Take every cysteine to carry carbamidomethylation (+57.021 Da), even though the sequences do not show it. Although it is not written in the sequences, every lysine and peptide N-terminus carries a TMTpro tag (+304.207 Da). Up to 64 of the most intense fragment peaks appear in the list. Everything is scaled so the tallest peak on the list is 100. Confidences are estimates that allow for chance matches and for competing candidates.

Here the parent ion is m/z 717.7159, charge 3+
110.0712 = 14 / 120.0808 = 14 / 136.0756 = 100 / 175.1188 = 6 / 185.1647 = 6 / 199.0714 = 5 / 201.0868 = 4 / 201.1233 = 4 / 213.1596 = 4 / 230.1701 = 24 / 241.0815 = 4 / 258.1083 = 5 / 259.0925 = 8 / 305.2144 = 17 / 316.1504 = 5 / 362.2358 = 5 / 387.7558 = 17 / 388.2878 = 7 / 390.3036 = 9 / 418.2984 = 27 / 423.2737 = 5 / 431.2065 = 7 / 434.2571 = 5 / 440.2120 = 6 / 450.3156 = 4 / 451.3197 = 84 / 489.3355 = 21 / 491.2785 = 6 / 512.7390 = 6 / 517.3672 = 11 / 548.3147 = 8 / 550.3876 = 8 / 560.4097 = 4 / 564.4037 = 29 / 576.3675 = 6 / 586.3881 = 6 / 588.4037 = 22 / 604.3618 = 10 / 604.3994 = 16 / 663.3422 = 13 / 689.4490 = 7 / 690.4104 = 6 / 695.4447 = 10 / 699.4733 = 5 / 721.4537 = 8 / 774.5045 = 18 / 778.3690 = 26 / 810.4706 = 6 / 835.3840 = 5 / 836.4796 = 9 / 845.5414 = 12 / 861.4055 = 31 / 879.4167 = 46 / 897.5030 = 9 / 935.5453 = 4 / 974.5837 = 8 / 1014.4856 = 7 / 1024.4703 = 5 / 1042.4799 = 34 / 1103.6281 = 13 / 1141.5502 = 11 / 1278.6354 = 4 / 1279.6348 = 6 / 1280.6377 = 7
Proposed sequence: GWDDTYVLSDMLK
Confidence: near certain
Modifications: only the fixed ones
Elemental formula: C85[13C]14H153N17[15N]4O29S
Theoretical neutral mass: 2150.1215 Da
Mass error: +2.0 ppm
Bonds covered: 12 of 12
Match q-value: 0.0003
Residues the ladder does not order: none
Ion assignments: 136.0756 -> immonium Y; 185.1647 -> internal-VL-CO; 201.1233 -> internal-LS; 213.1596 -> internal-VL; 305.2144 -> intact tag; 316.1504 -> internal-LSD; 362.2358 -> b(1); 451.3197 -> y(1); 548.3147 -> b(2); 564.4037 -> y(2); 663.3422 -> b(3); 695.4447 -> y(3); 778.3690 -> b(4); 810.4706 -> y(4); 861.4055 -> b(5)-H2O; 879.4167 -> b(5); 897.5030 -> y(5); 1014.4856 -> a(6); 1024.4703 -> b(6)-H2O; 1042.4799 -> b(6); 1141.5502 -> b(7)

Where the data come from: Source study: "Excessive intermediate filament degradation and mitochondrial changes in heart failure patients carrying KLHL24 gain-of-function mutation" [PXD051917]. Source organism: Homo sapiens. The protein sample was treated with trypsin for digestion. Tandem mass spectra were obtained on Orbitrap Exploris 480 by means of HCD fragmentation.